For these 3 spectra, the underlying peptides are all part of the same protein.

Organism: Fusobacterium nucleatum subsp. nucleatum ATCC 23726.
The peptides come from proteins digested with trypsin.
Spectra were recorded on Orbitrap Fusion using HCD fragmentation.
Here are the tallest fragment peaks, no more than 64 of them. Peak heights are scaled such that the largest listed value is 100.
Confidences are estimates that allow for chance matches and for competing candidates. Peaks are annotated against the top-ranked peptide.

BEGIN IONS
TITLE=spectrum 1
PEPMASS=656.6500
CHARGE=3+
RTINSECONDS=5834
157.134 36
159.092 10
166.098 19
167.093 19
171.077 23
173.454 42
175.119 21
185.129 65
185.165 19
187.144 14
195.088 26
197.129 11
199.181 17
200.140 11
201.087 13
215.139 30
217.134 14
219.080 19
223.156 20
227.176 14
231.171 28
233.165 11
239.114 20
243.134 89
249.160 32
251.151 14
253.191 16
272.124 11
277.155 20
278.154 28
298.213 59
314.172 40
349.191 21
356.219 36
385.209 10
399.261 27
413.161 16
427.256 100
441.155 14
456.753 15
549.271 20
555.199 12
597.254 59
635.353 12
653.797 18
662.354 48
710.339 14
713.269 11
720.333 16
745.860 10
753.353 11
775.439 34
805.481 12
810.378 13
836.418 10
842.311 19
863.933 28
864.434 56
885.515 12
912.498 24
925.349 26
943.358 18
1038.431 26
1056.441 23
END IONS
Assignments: 278.154 (y2), 349.191 (y3), 549.271 (y5), 662.354 (y6), 775.439 (y7), 912.498 (y8), 456.753 (y8 2+), 441.155 (b4), 555.199 (b5), 713.269 (b7), 842.311 (b8), 943.358 (b9), 1056.441 (b10), 597.254 (b11 2+), 653.797 (b12 2+), 710.339 (b13 2+), 745.860 (b14 2+), 810.378 (b15 2+), 925.349 (b9-H2O), 1038.431 (b10-H2O), 219.080 (a2), 413.161 (a4), 272.124 (internal AEA), 298.213 (internal ILA), 314.172 (internal LAE), 385.209 (internal LAEA), 427.256 (internal ILAE)
Best candidate: DMGHNSAETIHILAEAMK, probability 99%

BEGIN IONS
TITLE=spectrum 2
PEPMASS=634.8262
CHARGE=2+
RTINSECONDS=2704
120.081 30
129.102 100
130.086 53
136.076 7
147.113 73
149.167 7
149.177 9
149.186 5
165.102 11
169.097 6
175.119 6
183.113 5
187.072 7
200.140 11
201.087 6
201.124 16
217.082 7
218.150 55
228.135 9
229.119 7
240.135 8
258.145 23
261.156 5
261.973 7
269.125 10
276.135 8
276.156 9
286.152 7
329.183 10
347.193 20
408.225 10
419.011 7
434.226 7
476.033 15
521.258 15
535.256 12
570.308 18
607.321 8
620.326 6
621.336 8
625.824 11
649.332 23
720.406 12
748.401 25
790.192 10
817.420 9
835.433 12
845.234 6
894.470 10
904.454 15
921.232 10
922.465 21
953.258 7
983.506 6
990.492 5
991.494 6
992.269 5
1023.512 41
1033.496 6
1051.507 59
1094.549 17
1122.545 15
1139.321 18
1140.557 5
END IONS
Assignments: 147.113 (y1), 218.150 (y2), 347.193 (y3), 434.226 (y4), 521.258 (y5), 620.326 (y6), 983.506 (y9), 570.308 (y10 2+), 286.152 (b2), 649.332 (b5), 748.401 (b6), 835.433 (b7), 922.465 (b8), 1051.507 (b9), 1122.545 (b10), 129.102 (y1-H2O), 130.086 (y1-NH3), 200.140 (y2-H2O), 201.124 (y2-NH3), 329.183 (y3-H2O), 269.125 (b2-NH3), 817.420 (b7-H2O), 904.454 (b8-H2O), 1033.496 (b9-H2O), 621.336 (a5), 720.406 (a6), 894.470 (a8), 1023.512 (a9), 1094.549 (a10), 625.824 (p-H2O 2+), 201.087 (internal EA), 217.082 (internal SE), 136.076 (imm(Y))
Best candidate: ERYSLVSSEAK, probability 99%

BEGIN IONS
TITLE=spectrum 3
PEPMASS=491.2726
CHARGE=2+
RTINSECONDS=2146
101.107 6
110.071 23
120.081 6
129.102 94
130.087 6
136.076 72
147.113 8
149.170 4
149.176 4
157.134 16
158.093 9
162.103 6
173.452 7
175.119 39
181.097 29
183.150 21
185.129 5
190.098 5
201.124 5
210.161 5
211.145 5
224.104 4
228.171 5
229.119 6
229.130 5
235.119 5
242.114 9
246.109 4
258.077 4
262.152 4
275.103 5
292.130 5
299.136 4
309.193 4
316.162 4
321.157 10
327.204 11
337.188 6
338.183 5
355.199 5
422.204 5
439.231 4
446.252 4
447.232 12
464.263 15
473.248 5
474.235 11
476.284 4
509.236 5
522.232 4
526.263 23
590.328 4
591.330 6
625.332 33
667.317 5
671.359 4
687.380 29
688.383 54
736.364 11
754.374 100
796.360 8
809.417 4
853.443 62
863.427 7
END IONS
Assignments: 175.119 (y1), 338.183 (y2), 439.231 (y3), 526.263 (y4), 625.332 (y5), 754.374 (y6), 853.443 (y7), 228.171 (b2), 158.093 (y1-NH3), 321.157 (y2-NH3), 422.204 (y3-NH3), 509.236 (y4-NH3), 736.364 (y6-H2O), 210.161 (b2-H2O), 211.145 (b2-NH3), 101.107 (a1), 201.124 (internal VE-CO), 229.119 (internal VE), 136.076 (imm(Y))
Best candidate: KVEVSTYR, probability 99%

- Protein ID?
  Glutathione hydrolase proenzyme (ggt, D5REB7).

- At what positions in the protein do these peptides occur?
  KVEVSTYR (253-260), DMGHNSAETIHILAEAMK (290-307), ERYSLVSSEAK (338-348).

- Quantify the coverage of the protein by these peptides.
  Sequence coverage: 37/570 residues, 6%.